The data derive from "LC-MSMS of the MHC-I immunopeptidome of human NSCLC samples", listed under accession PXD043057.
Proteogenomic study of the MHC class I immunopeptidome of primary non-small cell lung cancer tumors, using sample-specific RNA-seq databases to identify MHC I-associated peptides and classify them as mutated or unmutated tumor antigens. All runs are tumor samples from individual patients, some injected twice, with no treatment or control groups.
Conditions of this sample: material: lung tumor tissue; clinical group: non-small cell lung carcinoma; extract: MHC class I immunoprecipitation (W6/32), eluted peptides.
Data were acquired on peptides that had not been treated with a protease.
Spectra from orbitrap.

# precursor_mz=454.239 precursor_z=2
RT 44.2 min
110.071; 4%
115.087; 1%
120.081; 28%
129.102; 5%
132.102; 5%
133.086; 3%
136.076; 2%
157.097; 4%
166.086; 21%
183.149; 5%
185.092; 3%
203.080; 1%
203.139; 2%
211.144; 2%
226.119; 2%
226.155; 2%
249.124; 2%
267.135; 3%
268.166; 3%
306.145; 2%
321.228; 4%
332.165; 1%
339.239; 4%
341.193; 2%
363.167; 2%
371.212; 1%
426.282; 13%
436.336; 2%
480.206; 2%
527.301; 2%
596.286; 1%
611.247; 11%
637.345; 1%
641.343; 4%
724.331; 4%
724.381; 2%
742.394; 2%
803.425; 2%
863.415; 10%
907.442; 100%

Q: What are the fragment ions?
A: 120.081 -> immonium F, 166.086 -> y(1), 226.155 -> b(2), 249.124 -> y(2)-H2O, 267.135 -> y(2), 268.166 -> internal PIG, 306.145 -> y(3)-H2O, 321.228 -> b(3)-H2O, 339.239 -> b(3), 363.167 -> y(4)-H2O, 527.301 -> b(5), 641.343 -> b(7), 724.381 -> b(8)-H2O, 742.394 -> b(8)

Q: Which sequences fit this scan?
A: KPIGMGGTF [0.99]

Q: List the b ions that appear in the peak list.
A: b2, b3, b5, b7 and b8.